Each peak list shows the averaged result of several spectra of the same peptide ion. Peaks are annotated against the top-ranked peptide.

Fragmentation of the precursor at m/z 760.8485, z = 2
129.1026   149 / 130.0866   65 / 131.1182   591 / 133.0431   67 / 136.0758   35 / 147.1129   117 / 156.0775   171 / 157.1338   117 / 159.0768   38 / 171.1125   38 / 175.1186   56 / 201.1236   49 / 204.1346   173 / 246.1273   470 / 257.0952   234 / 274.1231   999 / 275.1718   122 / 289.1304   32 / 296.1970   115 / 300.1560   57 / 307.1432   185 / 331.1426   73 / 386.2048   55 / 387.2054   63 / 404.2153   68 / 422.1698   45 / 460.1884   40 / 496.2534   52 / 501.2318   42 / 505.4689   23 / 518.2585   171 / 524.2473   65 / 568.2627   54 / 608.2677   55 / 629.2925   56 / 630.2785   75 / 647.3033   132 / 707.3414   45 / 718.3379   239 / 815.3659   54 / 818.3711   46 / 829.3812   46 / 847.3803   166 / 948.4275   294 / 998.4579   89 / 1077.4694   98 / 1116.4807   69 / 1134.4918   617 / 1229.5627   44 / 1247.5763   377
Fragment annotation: 147.1129 y1 +K, 204.1346 y2 +G, 275.1718 y3 +A, 404.2153 y4 +E, 518.2585 y5 +N, 647.3033 y6 +E, 718.3379 y7 +A, 847.3803 y8 +E, 948.4275 y9 +T, 1077.4694 y10 +E, 1134.4918 y11 +G, 1247.5763 y12 +I, 274.1231 b2 +LC[Carbamidomethyl], 387.2054 b3 +I, 129.1026 y1-H2O, 130.0866 y1-NH3, 386.2048 y4-H2O, 501.2318 y5-NH3, 629.2925 y6-H2O, 630.2785 y6-NH3, 1116.4807 y11-H2O, 1229.5627 y12-H2O, 246.1273 a2, 171.1125 int. IG, 300.1560 int. IGE, 331.1426 int. C[Carbamidomethyl]IG, 460.1884 int. C[Carbamidomethyl]IGE, 133.0431 imm(C(cam))
Interpretation: LC[Carbamidomethyl]IGETEAENEAGK (prob. 0.99)
Modifications: carbamidomethylation on C2
Elemental formula: C61H101N17O26S
Monoisotopic mass: 1519.6824 Da
Matched intensity: 69%
From protein: Triosephosphate isomerase (tpiA, P0A858)
Protein positions: 125-138

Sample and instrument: This sample is of Escherichia coli origin. Fragmentation was done with HCD.